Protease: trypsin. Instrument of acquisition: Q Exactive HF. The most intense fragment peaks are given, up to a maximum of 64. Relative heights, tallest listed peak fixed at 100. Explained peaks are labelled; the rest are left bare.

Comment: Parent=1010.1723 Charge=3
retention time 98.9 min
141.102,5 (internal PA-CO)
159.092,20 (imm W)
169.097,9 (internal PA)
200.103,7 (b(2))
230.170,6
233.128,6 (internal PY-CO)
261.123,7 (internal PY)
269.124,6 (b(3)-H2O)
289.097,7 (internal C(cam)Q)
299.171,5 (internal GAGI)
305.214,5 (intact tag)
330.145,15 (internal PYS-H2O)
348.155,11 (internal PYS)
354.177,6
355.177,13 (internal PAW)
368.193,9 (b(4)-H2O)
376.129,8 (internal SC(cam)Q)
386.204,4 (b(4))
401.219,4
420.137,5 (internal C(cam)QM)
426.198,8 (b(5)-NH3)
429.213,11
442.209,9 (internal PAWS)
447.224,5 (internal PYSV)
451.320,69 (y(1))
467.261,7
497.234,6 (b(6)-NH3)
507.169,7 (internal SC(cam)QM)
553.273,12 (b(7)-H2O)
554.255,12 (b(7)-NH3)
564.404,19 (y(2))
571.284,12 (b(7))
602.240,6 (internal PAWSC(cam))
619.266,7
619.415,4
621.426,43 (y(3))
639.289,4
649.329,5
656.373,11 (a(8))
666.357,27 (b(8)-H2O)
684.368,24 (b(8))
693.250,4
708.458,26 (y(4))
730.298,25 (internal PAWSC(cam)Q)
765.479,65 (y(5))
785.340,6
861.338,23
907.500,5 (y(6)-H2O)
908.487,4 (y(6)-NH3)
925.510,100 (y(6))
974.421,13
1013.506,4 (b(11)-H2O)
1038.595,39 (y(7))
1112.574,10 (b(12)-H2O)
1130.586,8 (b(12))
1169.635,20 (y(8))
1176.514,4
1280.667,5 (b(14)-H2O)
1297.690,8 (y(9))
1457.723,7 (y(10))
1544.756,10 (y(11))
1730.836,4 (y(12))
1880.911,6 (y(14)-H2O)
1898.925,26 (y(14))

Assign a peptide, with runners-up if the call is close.
QASVGAGIPYSVPAWSC(cam)QMIC(cam)GSGLK(tmtpro) [99%]

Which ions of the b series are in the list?
b2, b4, b7, b8 and b12.